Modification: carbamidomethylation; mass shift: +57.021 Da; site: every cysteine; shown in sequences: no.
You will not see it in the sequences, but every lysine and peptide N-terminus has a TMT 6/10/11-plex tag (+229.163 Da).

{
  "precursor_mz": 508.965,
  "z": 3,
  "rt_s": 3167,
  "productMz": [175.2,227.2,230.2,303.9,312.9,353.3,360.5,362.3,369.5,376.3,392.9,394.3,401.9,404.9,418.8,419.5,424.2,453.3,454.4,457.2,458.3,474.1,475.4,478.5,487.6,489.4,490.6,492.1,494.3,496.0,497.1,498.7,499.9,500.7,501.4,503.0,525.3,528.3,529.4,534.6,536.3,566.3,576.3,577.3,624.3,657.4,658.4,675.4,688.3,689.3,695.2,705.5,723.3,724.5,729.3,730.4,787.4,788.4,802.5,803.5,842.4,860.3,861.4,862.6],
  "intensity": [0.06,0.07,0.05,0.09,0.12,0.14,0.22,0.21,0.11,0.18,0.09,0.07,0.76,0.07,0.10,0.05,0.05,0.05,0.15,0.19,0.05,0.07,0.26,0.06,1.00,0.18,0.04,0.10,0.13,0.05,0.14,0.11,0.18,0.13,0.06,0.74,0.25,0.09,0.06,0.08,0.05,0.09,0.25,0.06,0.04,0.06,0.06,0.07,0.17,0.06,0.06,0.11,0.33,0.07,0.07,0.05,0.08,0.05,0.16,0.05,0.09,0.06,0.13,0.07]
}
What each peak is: y5++ 401.9, precursor-H2O+++ 503.0, b5+ 723.3, b7++ 475.4, b3+ 525.3, y3+ 576.3, b5++ 362.3, y1+ 376.3, y2+ 489.4, y5+ 802.5, b2+ 454.4, y4++ or b5-H2O++ 353.3, y4+ 705.5, b9-H2O++ 566.3, y5-H2O++ 392.9, b5+ isotope 724.5, y3+ isotope 577.3, y8++ 536.3, y5+ isotope 803.5, y2+ isotope 490.6
Matches:
* SHAPTPESIK, 99%
Calculated mass: 1523.8713 Da
Intensity explained: 47%
Bonds covered: 7 of 9
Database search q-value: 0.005
Protein match: Syntaxin of plants SYP7 (PAPYR_77, A0ABQ8UWP0)
Protein positions: 63-72
Organism: Paratrimastix pyriformis
Specificity: one end was not made by the enzyme
Order taken from the database: S1-H2, P4-T5

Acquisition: The sample derives from Paratrimastix pyriformis. Conditions of this sample: material: cells; tmt channels: differential centrifugation subcellular fractions (LOPIT). Proteolytic enzyme: trypsin. The measurements used Orbitrap Fusion as the mass spectrometer and CID for fragmentation. Expect fragment mass errors of up to 0.5 m/z.